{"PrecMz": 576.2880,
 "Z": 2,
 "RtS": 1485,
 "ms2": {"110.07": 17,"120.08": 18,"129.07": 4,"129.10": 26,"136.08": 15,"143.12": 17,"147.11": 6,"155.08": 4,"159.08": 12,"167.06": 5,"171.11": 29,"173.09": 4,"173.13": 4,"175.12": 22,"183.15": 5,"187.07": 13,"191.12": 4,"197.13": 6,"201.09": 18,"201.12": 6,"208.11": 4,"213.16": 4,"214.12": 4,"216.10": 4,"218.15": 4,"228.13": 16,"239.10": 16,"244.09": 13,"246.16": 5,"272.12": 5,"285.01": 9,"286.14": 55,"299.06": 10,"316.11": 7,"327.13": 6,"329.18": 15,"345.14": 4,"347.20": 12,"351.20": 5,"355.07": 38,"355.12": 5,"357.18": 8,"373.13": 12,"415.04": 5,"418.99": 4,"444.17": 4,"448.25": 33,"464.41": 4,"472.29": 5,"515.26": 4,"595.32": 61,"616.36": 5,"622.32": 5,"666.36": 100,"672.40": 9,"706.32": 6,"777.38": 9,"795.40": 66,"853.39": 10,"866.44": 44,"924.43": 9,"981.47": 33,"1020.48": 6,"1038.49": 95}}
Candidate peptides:
1) IGDAEAFTTAR (high, 99%)
Mass error: -0.4 ppm
Backbone bonds with an ion: 10 of 10
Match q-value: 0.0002
Peak labels: y6 at 666.36, y10 at 1038.49, y7 at 795.40, y5 at 595.32, b3 at 286.14, y8 at 866.44, y9 at 981.47, y4 at 448.25, b2 at 171.11, y1 at 175.12, internal AE at 201.09, immonium F at 120.08, a2 at 143.12, a4 at 329.18, internal DA at 187.07, internal GDA at 244.09, internal DA-CO at 159.08, internal GDAE at 373.13, y3 at 347.20, y7-H2O at 777.38, b4 at 357.18, internal DAE at 316.11, y10-H2O at 1020.48, y2 at 246.16, internal AEA at 272.12, internal TA at 173.09, internal TA-H2O at 155.08

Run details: The proteins had been digested by trypsin. These are HCD spectra acquired on Q Exactive.